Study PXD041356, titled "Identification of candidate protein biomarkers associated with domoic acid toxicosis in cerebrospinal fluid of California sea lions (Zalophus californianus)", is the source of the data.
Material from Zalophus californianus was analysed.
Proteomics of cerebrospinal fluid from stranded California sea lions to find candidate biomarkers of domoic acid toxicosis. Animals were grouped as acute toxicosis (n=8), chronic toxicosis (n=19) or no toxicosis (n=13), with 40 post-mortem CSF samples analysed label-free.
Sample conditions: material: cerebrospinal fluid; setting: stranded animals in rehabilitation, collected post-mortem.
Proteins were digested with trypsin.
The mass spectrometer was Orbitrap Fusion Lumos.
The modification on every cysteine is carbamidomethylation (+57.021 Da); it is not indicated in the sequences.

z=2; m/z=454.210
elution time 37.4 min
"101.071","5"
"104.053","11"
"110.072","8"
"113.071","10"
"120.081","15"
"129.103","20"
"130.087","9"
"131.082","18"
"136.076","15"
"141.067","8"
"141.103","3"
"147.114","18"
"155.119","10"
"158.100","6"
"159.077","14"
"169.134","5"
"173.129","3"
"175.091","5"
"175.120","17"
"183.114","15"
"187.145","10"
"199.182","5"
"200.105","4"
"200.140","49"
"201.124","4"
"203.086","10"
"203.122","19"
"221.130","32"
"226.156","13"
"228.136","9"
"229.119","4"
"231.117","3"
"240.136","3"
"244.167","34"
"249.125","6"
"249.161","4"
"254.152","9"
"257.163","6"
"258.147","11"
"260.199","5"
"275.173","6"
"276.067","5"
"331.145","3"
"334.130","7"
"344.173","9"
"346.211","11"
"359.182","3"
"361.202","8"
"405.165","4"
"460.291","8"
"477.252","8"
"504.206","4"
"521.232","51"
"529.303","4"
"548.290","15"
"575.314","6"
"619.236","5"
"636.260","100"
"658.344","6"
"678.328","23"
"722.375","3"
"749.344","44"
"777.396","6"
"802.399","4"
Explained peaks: y1 175.120, y2 361.202, y3 521.232, y4 636.260, y5 749.344, b2 159.077, y2-17 344.173, y3-17 504.206, y4-17 619.236, b2-18 141.067, b3-18 254.152, a2 131.082, a3 244.167, int(ID-28) 201.124, int(ID) 229.119, int(DC) 276.067
Peptide call: GTIDCWR (confidence 0.99)
Modifications: only the fixed ones
Calculated monoisotopic mass: 906.4018 Da
Matched intensity: 42%
Cleavages seen: 5 of 6
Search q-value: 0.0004
Neutral mass: 906.405 Da
Order not shown by the fragments: G1-T2